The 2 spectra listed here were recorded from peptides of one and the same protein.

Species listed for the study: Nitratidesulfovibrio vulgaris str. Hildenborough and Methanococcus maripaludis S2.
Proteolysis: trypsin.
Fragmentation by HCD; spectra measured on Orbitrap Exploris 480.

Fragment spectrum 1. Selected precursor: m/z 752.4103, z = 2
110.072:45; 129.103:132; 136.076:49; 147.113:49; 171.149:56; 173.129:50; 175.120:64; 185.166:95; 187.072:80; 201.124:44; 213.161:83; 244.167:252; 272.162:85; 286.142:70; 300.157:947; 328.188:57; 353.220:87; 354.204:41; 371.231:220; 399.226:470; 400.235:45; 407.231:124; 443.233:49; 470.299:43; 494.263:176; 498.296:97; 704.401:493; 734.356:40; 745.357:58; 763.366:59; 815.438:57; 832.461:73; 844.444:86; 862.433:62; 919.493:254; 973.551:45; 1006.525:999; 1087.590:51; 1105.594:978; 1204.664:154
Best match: ADLVVSSQPISYPK
Confidence: confident, 99%
Peak identities:
ion	m/z
y1-H2O	129.103
imm Y	136.076
y1	147.113
internal IS-CO	173.129
internal LV-CO	185.166
b2	187.072
internal IS	201.124
internal LV	213.161
y2	244.167
a3	272.162
b3	300.157
internal DLV	328.188
a4	371.231
b4	399.226
y3	407.231
a5	470.299
y4	494.263
b5	498.296
y6	704.401
y7-NH3	815.438
y7	832.461
y8	919.493
y9	1006.525
y10-H2O	1087.590
y10	1105.594
y11	1204.664

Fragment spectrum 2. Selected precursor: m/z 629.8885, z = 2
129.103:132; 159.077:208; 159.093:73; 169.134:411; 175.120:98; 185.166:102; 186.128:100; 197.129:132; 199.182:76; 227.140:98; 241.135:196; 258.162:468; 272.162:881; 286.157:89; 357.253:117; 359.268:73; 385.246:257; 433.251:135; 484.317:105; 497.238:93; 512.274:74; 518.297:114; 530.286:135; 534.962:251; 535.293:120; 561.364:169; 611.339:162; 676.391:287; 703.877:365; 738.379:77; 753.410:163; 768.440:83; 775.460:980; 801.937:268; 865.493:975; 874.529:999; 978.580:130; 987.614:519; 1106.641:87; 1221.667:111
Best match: TGLLVVDTTLVK
Confidence: confident, 99%
Peak identities:
ion	m/z
y1-H2O	129.103
b2	159.077
b3	272.162
a4	357.253
y3	359.268
b4	385.246
b5	484.317
y5	561.364
y6	676.391
y7	775.460
y8	874.529
y9	987.614
Likely co-fragmented peptide: WVPVGQDQLPHLELTR (3+, m/z 630.01): y1 175.120, b2 286.157, y4 518.297, y6 768.440, y7 865.493, y8 978.580, y9 1106.641, y10 1221.667

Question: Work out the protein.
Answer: Pyruvate ferredoxin oxidoreductase, gamma subunit, putative (DVU_1947, Q72AP5, Nitratidesulfovibrio vulgaris).

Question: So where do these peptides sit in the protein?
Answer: ADLVVSSQPISYPK (58-71), TGLLVVDTTLVK (96-107).

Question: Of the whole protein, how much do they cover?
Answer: 13% of the sequence (26 out of 207 residues).